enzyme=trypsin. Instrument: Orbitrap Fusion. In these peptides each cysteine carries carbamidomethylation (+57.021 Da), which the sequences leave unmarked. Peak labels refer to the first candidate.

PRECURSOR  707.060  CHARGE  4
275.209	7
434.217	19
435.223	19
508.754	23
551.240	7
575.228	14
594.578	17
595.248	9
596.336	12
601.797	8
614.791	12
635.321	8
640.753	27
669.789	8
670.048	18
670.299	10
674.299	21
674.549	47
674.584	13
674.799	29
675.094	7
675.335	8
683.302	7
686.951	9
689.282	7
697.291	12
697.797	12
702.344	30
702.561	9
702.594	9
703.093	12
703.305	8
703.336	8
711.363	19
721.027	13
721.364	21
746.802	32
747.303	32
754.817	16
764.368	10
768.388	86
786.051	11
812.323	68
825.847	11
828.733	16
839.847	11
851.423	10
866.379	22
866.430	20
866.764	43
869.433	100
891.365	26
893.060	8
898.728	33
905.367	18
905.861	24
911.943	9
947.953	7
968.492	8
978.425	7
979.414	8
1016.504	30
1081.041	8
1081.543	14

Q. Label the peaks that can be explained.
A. 275.209 is y2 +KK | 596.336 is y5 +GYT | 711.363 is y6 +D | 768.388 is y7 +G | 869.433 is y8 +T | 435.223 is y8 2+ | 1016.504 is y9 +F | 508.754 is y9 2+ | 601.797 is y10 2+ +W | 866.379 is y22 3+ | 898.728 is y23 3+ +P | 674.299 is y23 4+ | 640.753 is b11 2+ | 697.291 is b12 2+ +I | 754.817 is b13 2+ +D | 812.323 is b14 2+ +D | 905.367 is b15 2+ +W | 851.423 is y8-H2O | 764.368 is y13-H2O 2+ | 575.228 is b10-NH3 2+ | 702.561 is parent-H2O 4+ | 674.549 is y23 4+ isotope | 674.799 is y23 4+ 2nd isotope | 697.797 is b12 2+ isotope | 905.861 is b15 2+ isotope

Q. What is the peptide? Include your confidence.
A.
  MPYEAMDRGDNIDDWFTGDGYTKK 99%